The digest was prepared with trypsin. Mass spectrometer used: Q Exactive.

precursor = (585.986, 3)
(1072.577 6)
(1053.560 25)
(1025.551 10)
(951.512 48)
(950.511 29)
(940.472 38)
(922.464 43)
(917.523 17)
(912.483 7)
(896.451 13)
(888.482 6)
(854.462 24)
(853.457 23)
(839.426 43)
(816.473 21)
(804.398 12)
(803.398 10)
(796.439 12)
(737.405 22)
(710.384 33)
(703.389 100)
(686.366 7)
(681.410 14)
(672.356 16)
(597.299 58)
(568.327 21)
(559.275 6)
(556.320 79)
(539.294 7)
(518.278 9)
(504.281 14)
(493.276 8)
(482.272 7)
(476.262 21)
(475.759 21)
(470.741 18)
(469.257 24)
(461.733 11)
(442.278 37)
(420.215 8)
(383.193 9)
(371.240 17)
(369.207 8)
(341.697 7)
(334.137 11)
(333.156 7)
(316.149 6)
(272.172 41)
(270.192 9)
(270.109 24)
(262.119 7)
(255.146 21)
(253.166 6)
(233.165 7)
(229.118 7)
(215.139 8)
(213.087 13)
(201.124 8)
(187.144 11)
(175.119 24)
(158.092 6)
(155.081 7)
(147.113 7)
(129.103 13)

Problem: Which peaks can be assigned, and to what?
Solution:
175.12 → y1
272.17 → y2
371.24 → y3
442.28 → y4
556.32 → y5
703.39 → y6
816.47 → y7
917.52 → y8
270.19 → b2
482.27 → b4
597.30 → b5
710.38 → b6
839.43 → b7
420.22 → b7++
940.47 → b8
470.74 → b8++
1053.56 → b9
158.09 → y1-NH3
255.15 → y2-NH3
539.29 → y5-NH3
686.37 → y6-NH3
253.17 → b2-NH3
922.46 → b8-H2O
461.73 → b8-H2O++
518.28 → b9-H2O++
912.48 → a8
1025.55 → a9
187.14 → TL-CO internal
213.09 → PD internal
215.14 → TL internal
262.12 → FN internal
333.16 → FNA internal

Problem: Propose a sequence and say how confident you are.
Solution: LRPDDIETLFNAVPR (99%)
Probable second peptide in the scan: IDKSDLMPGDLVFFR/3 at m/z 584.97, with b2 229.12, y3 469.26, b5 559.28, y4 568.33, b6 672.36, y5 681.41, y6 796.44, b7 803.40, y7 853.46, y8 950.51